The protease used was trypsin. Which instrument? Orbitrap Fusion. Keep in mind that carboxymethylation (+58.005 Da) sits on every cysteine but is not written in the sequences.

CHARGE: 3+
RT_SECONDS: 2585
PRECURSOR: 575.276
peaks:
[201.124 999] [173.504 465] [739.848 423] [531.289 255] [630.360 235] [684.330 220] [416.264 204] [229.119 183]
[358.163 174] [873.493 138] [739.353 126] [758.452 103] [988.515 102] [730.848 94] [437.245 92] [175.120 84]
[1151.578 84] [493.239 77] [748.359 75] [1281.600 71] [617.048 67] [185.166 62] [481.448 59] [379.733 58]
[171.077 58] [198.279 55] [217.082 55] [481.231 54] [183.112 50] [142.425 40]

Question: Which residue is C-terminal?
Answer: Arginine (R).

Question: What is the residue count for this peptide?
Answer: 14 residues in total.

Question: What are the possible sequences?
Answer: DIQSEYDN[+0.9840]KVDQLR, probability 0.99

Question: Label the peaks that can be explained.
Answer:
m/z 201.124: a2
m/z 739.848: y12-NH3++
m/z 531.289: y4
m/z 630.360: y5
m/z 684.330: y11++
m/z 416.264: y3
m/z 229.119: b2
m/z 873.493: y7
m/z 739.353: y12-H2O++
m/z 758.452: y6
m/z 988.515: y8
m/z 437.245: y7++
m/z 175.120: y1
m/z 1151.578: y9
m/z 748.359: y12++
m/z 379.733: y6++
m/z 217.082: SE internal

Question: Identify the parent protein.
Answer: Uncharacterized protein (MEDL_48358, A0A8S3TQ41), residues 320 to 333.

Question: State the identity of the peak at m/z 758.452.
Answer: For m/z 758.452, the assignment is y6: the last 6 residues (KVDQLR), charge 1+.

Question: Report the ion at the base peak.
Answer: m/z 201.124, ion a2, the first 2 residues (DI), charge 1+, minus CO.

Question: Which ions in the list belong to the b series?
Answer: b2.